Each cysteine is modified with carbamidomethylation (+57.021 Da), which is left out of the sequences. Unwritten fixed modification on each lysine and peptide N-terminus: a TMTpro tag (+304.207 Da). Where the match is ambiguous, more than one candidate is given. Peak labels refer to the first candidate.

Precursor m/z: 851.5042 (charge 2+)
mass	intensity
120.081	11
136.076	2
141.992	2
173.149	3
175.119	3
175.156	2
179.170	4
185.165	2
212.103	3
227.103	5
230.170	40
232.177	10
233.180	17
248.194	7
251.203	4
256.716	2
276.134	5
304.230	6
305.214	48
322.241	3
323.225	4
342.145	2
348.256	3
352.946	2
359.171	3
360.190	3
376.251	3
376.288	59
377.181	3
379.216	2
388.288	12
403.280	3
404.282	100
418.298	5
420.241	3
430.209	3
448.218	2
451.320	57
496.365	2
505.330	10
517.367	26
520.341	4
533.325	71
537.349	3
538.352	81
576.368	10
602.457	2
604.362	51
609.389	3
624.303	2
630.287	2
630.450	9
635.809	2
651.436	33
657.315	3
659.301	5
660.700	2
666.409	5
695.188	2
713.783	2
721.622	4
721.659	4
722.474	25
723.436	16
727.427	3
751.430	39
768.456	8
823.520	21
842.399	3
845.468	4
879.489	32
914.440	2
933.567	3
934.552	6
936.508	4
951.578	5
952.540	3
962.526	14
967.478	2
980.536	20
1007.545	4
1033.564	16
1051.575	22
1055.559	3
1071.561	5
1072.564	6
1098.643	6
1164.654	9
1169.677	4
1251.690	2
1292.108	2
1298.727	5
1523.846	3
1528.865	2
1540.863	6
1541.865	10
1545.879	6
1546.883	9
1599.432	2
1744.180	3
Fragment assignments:
ion	m/z
imm F	120.081
int FQ	276.134
intact tag	305.214
int FQT-H2O	359.171
a1	376.288
int FQT	377.181
b1	404.282
int AFQT	448.218
y1	451.320
a2	505.330
y2-H2O	520.341
b2	533.325
y2	538.352
a3	576.368
b3	604.362
y3	651.436
y4	722.474
a4	723.436
b4	751.430
y5	823.520
b5	879.489
y6-H2O	933.567
y6-NH3	934.552
y6	951.578
a6	952.540
b6-H2O	962.526
b6	980.536
b7-H2O	1033.564
b7	1051.575
y7	1098.643
b8	1164.654
y8	1169.677
b9	1251.690
y9	1298.727
Hits:
1. VEAFQTAISK (0.99)
PTMs: only the fixed ones
Elemental formula: C65[13C]14H130N14[15N]4O22
Monoisotopic mass: 1700.9958 Da
Precursor error: -1.2 ppm
Matched intensity: 71%
Measured neutral mass: 1700.994 Da
Order taken from the database: none

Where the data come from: The sample under study is from Rattus norvegicus. Recorded for this sample: material: whole brain. Digestion was done with trypsin. Setup: Orbitrap Fusion, HCD.